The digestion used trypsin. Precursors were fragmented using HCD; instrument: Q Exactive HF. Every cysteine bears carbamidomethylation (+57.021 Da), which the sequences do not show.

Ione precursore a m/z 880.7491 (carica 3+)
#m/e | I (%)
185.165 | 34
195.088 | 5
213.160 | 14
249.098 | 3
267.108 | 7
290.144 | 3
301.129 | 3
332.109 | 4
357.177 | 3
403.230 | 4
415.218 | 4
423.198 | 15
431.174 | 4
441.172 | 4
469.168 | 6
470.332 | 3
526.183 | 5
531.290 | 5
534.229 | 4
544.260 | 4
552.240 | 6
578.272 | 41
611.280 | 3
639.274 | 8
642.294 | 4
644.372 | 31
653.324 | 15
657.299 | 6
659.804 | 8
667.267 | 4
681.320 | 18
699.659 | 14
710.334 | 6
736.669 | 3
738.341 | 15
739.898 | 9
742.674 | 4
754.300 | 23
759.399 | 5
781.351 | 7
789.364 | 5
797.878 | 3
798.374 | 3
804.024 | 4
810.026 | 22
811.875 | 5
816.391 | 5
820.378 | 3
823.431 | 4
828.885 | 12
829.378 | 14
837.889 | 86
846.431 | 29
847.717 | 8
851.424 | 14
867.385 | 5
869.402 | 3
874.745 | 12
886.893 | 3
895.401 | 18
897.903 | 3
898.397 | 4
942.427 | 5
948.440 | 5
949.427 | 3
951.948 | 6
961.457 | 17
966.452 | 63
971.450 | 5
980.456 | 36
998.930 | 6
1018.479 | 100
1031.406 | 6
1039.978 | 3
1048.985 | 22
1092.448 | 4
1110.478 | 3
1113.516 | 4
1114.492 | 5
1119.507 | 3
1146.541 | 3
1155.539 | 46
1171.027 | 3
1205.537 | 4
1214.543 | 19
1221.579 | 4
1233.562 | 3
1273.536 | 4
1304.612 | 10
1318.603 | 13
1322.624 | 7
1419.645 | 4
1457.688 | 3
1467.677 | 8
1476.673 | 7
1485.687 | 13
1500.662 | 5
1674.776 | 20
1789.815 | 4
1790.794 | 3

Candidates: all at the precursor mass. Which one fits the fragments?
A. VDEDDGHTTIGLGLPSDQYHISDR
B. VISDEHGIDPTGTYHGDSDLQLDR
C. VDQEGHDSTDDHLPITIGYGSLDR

Answer: B
Number of matched b and y ions: 2 for A, 41 for B and 5 for C.

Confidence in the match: 0.99
Fragment matches:
mz,ion
185.165,a2+
195.088,HG internal
213.160,b2+
249.098,EH-H2O internal
267.108,EH internal
290.144,y2+
301.129,YH internal
332.109,SDE internal
357.177,DLQ internal
403.230,y3+
415.218,b4+
423.198,HGID internal
431.174,DSDL internal
469.168,SDEH internal
531.290,y4+
544.260,b5+
578.272,y10++
644.372,y5+
653.324,a6+
657.299,PTGTYH internal
659.804,y11++
681.320,b6+
710.334,y12++
738.341,b7+
759.399,y6+
789.364,y14++
810.026,y22+++
811.875,b15++
823.431,a8+
828.885,y15-H2O++
829.378,y15-NH3++
837.889,y15++
846.431,y7+
847.717,y23+++
851.424,b8+
874.745,parent-H2O+++
886.893,y16-NH3++
895.401,y16++
897.903,b17++
898.397,b17++ isotope
948.440,b9-H2O+
951.948,y17++
961.457,y8+
966.452,b9+
971.450,y18-H2O++
980.456,y18++
998.930,b19++
1018.479,y9+
1039.978,y19-H2O++
1048.985,y19++
1113.516,y20++
1119.507,b21++
1146.541,b11-H2O+
1155.539,y10+
1171.027,y21++
1205.537,y22-H2O++
1214.543,y22++
1221.579,b12+
1233.562,b23++
1304.612,b13-H2O+
1318.603,y11+
1322.624,b13+
1419.645,y12+
1457.688,a14+
1467.677,b14-H2O+
1476.673,y13+
1485.687,b14+
1674.776,y15+
1789.815,y16+